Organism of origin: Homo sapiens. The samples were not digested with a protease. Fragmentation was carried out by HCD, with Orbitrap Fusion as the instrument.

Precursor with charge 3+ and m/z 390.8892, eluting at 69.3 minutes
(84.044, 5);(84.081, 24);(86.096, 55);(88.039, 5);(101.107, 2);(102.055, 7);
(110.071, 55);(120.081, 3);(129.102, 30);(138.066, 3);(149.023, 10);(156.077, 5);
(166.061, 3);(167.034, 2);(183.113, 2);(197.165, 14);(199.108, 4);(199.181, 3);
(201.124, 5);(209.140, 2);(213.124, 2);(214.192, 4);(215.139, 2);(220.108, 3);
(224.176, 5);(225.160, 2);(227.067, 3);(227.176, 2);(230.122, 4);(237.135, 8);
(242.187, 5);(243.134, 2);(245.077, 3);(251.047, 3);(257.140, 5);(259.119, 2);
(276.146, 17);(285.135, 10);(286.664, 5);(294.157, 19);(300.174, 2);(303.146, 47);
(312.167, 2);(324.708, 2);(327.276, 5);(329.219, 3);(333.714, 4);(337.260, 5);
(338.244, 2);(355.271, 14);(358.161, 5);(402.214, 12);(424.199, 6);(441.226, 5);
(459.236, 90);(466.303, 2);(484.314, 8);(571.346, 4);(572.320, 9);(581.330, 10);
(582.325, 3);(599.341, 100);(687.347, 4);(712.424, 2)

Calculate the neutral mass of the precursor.
Result 1169.646 Da; calc: (m/z − 1.00728) × 3.

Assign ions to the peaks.
303.146 y2 +HF; 402.214 y3 +V; 459.236 y4 +G; 230.122 y4^2+; 572.320 y5 +L; 286.664 y5^2+; 687.347 y6 +D; 242.187 b2 +KI; 355.271 b3 +I; 484.314 b4 +E; 599.341 b5 +D; 300.174 b5^2+; 712.424 b6 +L; 285.135 y2-18; 441.226 y4-18; 224.176 b2-18; 225.160 b2-17; 337.260 b3-18; 338.244 b3-17; 466.303 b4-18; 581.330 b5-18; 101.107 a1; 214.192 a2; 327.276 a3; 571.346 a5; 199.181 internal II-28; 209.140 internal VH-28; 215.139 internal IE-28; 227.067 internal ED-18; 227.176 internal II; 237.135 internal VH; 243.134 internal IE; 245.077 internal ED; 294.157 internal GVH; 358.161 internal IED; 84.044 imm(E-18); 84.081 imm(K-17); 86.096 imm(L/I); 88.039 imm(D); 102.055 imm(E); 110.071 imm(H); 120.081 imm(F)

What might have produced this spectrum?
- KIIEDLGVHF [secure]